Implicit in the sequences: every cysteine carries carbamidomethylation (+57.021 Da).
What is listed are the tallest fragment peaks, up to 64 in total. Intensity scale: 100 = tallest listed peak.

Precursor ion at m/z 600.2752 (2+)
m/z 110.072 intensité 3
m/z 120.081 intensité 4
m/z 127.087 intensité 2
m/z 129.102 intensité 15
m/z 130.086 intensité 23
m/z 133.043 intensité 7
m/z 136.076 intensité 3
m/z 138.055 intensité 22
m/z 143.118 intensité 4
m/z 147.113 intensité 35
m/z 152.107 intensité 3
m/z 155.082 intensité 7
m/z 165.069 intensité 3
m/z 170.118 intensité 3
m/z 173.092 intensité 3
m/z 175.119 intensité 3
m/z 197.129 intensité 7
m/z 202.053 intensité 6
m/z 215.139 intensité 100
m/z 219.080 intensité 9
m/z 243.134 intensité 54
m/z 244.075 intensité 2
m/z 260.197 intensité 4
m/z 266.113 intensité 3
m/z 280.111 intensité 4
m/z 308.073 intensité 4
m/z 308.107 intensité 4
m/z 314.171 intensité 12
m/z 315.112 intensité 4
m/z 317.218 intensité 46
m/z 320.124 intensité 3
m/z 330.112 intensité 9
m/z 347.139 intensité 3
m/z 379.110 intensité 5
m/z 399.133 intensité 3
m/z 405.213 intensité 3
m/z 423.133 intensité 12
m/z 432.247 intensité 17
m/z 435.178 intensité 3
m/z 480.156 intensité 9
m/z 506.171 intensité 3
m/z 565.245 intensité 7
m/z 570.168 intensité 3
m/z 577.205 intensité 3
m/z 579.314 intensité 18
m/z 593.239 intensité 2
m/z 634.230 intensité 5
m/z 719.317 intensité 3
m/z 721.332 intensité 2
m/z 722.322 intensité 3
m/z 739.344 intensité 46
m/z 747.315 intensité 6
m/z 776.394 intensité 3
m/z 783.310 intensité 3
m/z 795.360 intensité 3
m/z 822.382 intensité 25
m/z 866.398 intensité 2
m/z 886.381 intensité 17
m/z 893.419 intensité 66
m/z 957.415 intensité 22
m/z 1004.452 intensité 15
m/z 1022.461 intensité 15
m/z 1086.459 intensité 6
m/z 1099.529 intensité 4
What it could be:
1. LEAM[Oxidation]CFDGIK: very high
Error: -0.3 ppm
Intensity explained: 79%
Observed mass: 1198.536 Da
Annotation:
imm(F) 120.081
y(1)-H2O 129.102
y(1)-NH3 130.086
imm(C(cam)) 133.043
y(1) 147.113
a(2) 215.139
internal AM[Oxidation] 219.080
b(2) 243.134
y(2) 260.197
internal CF-CO 280.111
internal M[Oxidation]C 308.073
internal CF 308.107
b(3) 314.171
y(3) 317.218
internal FDG 320.124
internal AM[Oxidation]C 379.110
internal CFD 423.133
y(4) 432.247
y(7)-NH3²⁺ 435.178
internal CFDG 480.156
internal M[Oxidation]CFD 570.168
y(5) 579.314
y(6)-H2O 721.332
y(6)-NH3 722.322
y(6) 739.344
y(7)-CH4SO 822.382
y(7) 886.381
y(8)-CH4SO 893.419
y(8) 957.415
y(9)-CH4SO 1022.461
y(9) 1086.459

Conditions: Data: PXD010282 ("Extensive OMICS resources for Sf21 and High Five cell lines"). The study covers Spodoptera frugiperda and Trichoplusia ni. Sample conditions: strain: Sf21; material: cells; extract: tryptic peptides, high pH reversed-phase prefractionated; method: MaxQuant Andromeda peak list, HCD FTMS. The digest was prepared with trypsin. Fragment peaks have been charge-reduced to 1+ wherever their charge could be determined.